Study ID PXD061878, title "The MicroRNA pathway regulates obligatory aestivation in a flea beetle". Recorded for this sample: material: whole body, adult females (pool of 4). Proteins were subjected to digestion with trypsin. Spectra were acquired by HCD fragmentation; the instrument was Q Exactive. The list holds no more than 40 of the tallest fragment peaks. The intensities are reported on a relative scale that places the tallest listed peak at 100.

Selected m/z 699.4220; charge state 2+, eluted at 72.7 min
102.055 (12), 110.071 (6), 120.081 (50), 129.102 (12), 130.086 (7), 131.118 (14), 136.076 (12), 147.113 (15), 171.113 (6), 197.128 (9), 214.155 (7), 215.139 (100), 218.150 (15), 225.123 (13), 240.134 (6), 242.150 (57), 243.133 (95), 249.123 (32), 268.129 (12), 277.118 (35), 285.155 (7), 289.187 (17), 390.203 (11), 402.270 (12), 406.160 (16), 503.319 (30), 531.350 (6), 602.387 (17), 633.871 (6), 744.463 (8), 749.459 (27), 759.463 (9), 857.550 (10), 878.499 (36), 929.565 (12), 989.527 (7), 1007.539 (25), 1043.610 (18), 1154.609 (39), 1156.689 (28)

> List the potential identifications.
IQINGLDLSLALK (secure)

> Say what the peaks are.
242.150 (b2); 1156.689 (y11); 1043.610 (y10); 147.113 (y1); 225.123 (b2-NH3); 129.102 (y1-H2O); 929.565 (y9); 759.463 (y7); 285.155 (internal-ING); 214.155 (a2); 130.086 (y1-NH3); 633.871 (y12-H2O(2+)); 531.350 (y5)

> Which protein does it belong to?
phosphoinositide 5-phosphatase (PSYICH_LOCUS4534, A0A9P0CNJ8), residues 948 to 960.

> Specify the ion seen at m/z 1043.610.
Ion y10 is the peak at m/z 1043.610: the last 10 residues (NGLDLSLALK), charge 1+.

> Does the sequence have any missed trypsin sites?
The peptide contains none.